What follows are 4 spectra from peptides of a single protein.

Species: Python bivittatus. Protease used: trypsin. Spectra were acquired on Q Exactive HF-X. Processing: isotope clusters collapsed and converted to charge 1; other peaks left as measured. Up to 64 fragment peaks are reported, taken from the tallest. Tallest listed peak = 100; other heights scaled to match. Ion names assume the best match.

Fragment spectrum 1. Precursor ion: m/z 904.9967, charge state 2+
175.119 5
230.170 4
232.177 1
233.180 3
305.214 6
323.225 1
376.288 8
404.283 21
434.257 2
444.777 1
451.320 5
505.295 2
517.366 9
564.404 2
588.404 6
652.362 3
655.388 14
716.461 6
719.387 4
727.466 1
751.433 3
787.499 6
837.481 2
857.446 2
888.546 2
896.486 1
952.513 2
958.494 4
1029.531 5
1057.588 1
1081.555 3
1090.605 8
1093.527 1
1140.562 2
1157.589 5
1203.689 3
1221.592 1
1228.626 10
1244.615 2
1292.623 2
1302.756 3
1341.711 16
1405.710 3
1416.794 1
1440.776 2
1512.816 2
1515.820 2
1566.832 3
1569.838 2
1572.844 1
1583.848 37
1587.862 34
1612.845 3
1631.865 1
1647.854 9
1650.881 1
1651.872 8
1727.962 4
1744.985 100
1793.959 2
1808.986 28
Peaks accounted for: {"y1 +R": 175.119, "y6": 719.387, "y10": 1093.527, "y11 +Q": 1221.592, "y12 +A": 1292.623, "y13 +L": 1405.710, "b1 +[+304.2071]-V": 404.283, "b2 +L": 517.366, "b3 +A": 588.404, "b4 +Q": 716.461, "b5 +A": 787.499, "b6 +T": 888.546, "b8 +SD": 1090.605, "b9 +L": 1203.689, "b10 +V": 1302.756, "b11 +N": 1416.794, "y6-CH4SO": 655.388, "y8-CH4SO": 857.446, "y9-CH4SO": 958.494, "y10-CH4SO": 1029.531, "y11-CH4SO": 1157.589, "y12-CH4SO": 1228.626, "y13-CH4SO": 1341.711, "a1": 376.288, "parent-NH3++": 896.486, "parent": 1808.986, "intact tag": 305.214}
Best match: [+304.2071]-VLAQATSDLVNAM[+15.9949]R (prob. 99%)

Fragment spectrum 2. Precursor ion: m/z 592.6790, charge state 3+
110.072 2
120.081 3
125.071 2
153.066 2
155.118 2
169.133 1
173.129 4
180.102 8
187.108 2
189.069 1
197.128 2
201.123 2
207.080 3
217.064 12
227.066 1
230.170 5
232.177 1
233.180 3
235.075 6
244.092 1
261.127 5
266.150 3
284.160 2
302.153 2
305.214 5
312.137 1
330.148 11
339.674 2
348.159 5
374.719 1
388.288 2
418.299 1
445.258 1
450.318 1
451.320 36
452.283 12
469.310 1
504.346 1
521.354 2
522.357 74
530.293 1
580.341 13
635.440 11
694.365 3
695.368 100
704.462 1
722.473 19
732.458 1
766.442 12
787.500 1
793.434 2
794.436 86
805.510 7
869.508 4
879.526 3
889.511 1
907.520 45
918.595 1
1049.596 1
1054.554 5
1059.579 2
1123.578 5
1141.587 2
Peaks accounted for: {"y1 +K[+304.2071]": 451.320, "y2 +A": 522.357, "y3 +L": 635.440, "y4 +S": 722.473, "y5 +M[+15.9949]": 869.508, "b1 +[+304.2071]-F": 452.283, "b2 +Q": 580.341, "b3 +D": 695.368, "b4 +V": 794.436, "b5 +L": 907.520, "b6 +M[+15.9949]": 1054.554, "b7 +S": 1141.587, "y2-H2O": 504.346, "y4-H2O": 704.462, "y5-CH4SO": 805.510, "y6-CH4SO": 918.595, "b5-H2O": 889.511, "b7-H2O": 1123.578, "a4": 766.442, "a5": 879.526, "int. SL-CO": 173.129, "int. SL": 201.123, "int. M[+15.9949]S-CO": 207.080, "int. M[+15.9949]S-H2O": 217.064, "int. M[+15.9949]S": 235.075, "int. QD": 244.092, "int. LM[+15.9949]": 261.127, "int. LM[+15.9949]S-H2O": 330.148, "int. LM[+15.9949]S": 348.159, "immonium F": 120.081, "intact tag": 305.214}
Best match: [+304.2071]-FQDVLM[+15.9949]SLAK[+304.2071] (prob. 99%)

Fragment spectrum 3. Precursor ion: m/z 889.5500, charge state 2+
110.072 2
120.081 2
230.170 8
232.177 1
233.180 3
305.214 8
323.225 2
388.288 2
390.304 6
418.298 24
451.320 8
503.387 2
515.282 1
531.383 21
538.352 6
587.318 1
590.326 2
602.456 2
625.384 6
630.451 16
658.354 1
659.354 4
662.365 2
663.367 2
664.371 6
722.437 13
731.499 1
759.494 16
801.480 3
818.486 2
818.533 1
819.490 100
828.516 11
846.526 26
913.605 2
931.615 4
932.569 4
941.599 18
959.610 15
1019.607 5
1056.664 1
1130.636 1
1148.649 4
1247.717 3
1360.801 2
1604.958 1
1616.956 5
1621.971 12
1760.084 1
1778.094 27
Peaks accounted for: {"y1 +K[+304.2071]": 451.320, "y2 +S": 538.352, "y3 +S": 625.384, "y4 +P": 722.437, "y5 +P": 819.490, "y6 +L": 932.569, "y7 +S": 1019.607, "y8 +E": 1148.649, "y9 +V": 1247.717, "y10 +L": 1360.801, "b1 +[+304.2071]-L": 418.298, "b2 +L": 531.383, "b3 +V": 630.451, "b4 +E": 759.494, "b5 +S": 846.526, "b6 +L": 959.610, "b7 +P": 1056.664, "y5-H2O": 801.480, "y8-H2O": 1130.636, "b5-H2O": 828.516, "b6-H2O": 941.599, "a1": 390.304, "a2": 503.387, "a3": 602.456, "a4": 731.499, "a5": 818.533, "a6": 931.615, "parent": 1778.094, "intact tag": 305.214}
Best match: [+304.2071]-LLVESLPPSSK[+304.2071] (prob. 99%)

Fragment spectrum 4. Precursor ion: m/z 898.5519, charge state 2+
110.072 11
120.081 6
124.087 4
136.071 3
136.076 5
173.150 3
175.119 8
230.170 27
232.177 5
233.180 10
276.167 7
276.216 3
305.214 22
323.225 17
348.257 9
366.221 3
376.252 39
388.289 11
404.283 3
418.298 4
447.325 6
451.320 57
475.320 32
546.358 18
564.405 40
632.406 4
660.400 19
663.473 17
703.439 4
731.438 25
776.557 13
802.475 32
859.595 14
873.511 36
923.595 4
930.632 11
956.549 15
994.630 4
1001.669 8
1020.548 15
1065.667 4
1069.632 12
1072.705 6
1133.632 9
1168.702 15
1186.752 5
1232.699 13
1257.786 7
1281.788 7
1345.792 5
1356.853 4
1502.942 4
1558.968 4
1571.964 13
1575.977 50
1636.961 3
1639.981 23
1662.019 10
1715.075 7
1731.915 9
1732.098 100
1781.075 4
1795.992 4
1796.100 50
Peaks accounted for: {"y1 +K[+304.2071]": 451.320, "y2 +L": 564.405, "y3 +V": 663.473, "y4 +L": 776.557, "y5 +M[+15.9949]": 923.595, "y6 +A": 994.630, "y7 +A": 1065.667, "b1 +[+304.2071]-A": 376.252, "b2 +V": 475.320, "b3 +A": 546.358, "b4 +N": 660.400, "b5 +A": 731.438, "b6 +A": 802.475, "b7 +A": 873.511, "b8 +M[+15.9949]": 1020.548, "b9 +L": 1133.632, "b10 +V": 1232.699, "b11 +L": 1345.792, "y5-CH4SO": 859.595, "y6-CH4SO": 930.632, "y7-CH4SO": 1001.669, "y8-CH4SO": 1072.705, "y9-CH4SO": 1186.752, "y10-CH4SO": 1257.786, "y11-CH4SO": 1356.853, "b8-CH4SO": 956.549, "b9-CH4SO": 1069.632, "b10-CH4SO": 1168.702, "b11-CH4SO": 1281.788, "a1": 348.257, "a2": 447.325, "a4": 632.406, "a5": 703.439, "parent": 1796.100, "intact tag": 305.214}
Best match: [+304.2071]-AVANAAAM[+15.9949]LVLK[+304.2071] (prob. 99%)

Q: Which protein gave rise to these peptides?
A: Talin-2 isoform X1 (TLN2, A0A9F2NHH7).